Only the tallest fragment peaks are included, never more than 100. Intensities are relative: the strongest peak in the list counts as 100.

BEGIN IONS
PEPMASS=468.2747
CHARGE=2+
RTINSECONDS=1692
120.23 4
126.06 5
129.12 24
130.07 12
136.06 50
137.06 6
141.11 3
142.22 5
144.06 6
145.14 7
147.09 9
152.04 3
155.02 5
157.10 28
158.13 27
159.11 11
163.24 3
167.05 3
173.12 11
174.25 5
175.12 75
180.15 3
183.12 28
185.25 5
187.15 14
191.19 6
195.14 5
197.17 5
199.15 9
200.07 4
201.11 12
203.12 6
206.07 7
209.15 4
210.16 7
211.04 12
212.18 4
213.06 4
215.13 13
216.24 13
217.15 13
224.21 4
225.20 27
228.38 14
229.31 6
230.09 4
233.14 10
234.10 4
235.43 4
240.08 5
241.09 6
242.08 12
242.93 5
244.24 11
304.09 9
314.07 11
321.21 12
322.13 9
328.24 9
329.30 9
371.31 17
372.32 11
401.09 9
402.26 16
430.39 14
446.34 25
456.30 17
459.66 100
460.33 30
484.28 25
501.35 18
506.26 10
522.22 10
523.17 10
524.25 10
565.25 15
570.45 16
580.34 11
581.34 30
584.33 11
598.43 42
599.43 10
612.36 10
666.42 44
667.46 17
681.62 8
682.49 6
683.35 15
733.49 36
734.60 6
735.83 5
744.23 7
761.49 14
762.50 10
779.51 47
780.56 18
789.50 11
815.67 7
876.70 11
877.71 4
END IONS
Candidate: RLTLNYR
P(correct): 0.99
Not ruled out: none
Calculated monoisotopic mass: 934.5348 Da
Explained intensity: 38%
Protein match: DNA 3'-5' helicase (MSMEG_1255, A0QRV8)
Residues: 544-550
Protein's organism: Mycolicibacterium smegmatis
Order not fixed by the main ion series: none
Fragment annotation: {"y1": 175.12, "y4": 565.25, "y5": 666.42, "y6": 779.51, "b3": 371.31, "b4": 484.28, "b5": 598.43, "b6": 761.49, "y2-17": 321.21, "b5-18": 580.34, "a1": 129.12, "precursor-18^2": 459.66, "imm(Y)": 136.06, "b5 isotope": 599.43, "y5 isotope": 667.46, "y6 isotope": 780.56}

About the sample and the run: Organism of origin: Mycolicibacterium smegmatis. Sample details: material: whole cells; medium: Middlebrook 7H9; time: mid-exponential phase (OD600 0.8); genotype: wild type. The sample was digested using trypsin. Tandem mass spectra were obtained on Orbitrap Fusion. The fragment scans are low resolution (about ±0.5 m/z).